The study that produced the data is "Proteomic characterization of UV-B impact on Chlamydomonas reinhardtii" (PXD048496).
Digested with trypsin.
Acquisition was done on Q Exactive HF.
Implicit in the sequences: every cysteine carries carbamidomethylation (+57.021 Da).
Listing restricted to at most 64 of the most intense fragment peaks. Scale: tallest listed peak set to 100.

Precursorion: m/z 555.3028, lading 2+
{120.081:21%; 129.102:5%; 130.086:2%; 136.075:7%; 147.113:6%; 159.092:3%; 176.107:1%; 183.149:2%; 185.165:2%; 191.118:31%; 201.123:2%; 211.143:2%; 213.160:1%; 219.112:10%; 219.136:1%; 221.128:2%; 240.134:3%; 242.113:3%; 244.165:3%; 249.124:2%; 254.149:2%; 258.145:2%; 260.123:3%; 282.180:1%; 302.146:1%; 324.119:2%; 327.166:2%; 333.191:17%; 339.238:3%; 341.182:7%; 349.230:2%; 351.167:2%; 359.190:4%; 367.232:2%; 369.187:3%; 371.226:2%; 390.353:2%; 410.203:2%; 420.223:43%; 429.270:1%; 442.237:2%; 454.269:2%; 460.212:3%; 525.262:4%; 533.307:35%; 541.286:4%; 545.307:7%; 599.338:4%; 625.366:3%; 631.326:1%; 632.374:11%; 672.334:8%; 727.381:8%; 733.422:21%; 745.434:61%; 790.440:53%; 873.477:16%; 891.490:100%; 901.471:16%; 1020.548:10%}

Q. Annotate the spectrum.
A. 891.490 is y8; 790.440 is y7; 420.223 is y3; 533.307 is y4; 191.118 is a2; 733.422 is y6; 120.081 is immonium F; 333.191 is y2; 873.477 is y8-H2O; 632.374 is y5; 1020.548 is y9-H2O; 219.112 is b2; 147.113 is y1; 129.102 is y1-H2O; 359.190 is int TGTV; 240.134 is int GTV-H2O; 260.123 is int TGT; 242.113 is int TGT-H2O; 159.092 is immonium W; 130.086 is y1-NH3; 201.123 is int TV; 371.226 is int GTVI; 221.128 is int FT-CO; 249.124 is int FT; 185.165 is int VI-CO; 258.145 is int GTV; 213.160 is int VI; 302.146 is b3-H2O

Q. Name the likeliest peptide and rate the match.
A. AFTGTVISWK - 99%

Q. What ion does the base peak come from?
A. Peak m/z 891.490 -> y8: the last 8 residues (TGTVISWK), charge 1+.